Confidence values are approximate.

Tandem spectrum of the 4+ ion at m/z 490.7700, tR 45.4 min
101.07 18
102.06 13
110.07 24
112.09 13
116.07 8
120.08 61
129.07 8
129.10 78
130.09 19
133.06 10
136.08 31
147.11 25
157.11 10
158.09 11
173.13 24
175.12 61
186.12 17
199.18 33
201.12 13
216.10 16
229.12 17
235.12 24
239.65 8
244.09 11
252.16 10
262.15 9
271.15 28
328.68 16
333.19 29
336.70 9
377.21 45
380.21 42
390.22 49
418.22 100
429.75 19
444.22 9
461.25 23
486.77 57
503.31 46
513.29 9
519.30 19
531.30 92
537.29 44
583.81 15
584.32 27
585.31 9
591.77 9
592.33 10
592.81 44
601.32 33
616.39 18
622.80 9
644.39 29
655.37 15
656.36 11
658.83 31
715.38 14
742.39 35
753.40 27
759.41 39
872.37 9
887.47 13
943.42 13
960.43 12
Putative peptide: RNFILDQTNVSAAAQRR
How sure: 99%
Modified residues: none; Monoisotopic mass: 1959.0399 Da; Explained intensity: 60%; Cleavages seen: 12 of 16; Species: Homo sapiens
Fragment assignments:
* 101.07 = immonium Q
* 112.09 = immonium R-17
* 120.08 = immonium F
* 157.11 = y1-18
* 158.09 = y1-17
* 175.12 = y1
* 201.12 = y5^3
* 216.10 = internal TN
* 229.12 = internal LD
* 244.09 = internal DQ
* 271.15 = b2
* 336.70 = y6^2
* 380.21 = b6^2
* 390.22 = a3
* 418.22 = b3
* 429.75 = y8^2
* 486.77 = y9^2
* 503.31 = a4
* 513.29 = b4-18
* 531.30 = b4
* 537.29 = y10^2
* 592.81 = b10-17^2
* 601.32 = b10^2
* 616.39 = a5
* 644.39 = b5
* 658.83 = y12^2
* 715.38 = y13^2
* 742.39 = b6-17
* 759.41 = b6
* 887.47 = b7

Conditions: The sample was taken from Homo sapiens. Sample conditions: material: peripheral blood mononuclear cells; treatment: untreated control; extract: nuclear proteins; method: Q Exactive LC-MS/MS. Peptides were generated by digestion with trypsin. Fragmentation: HCD.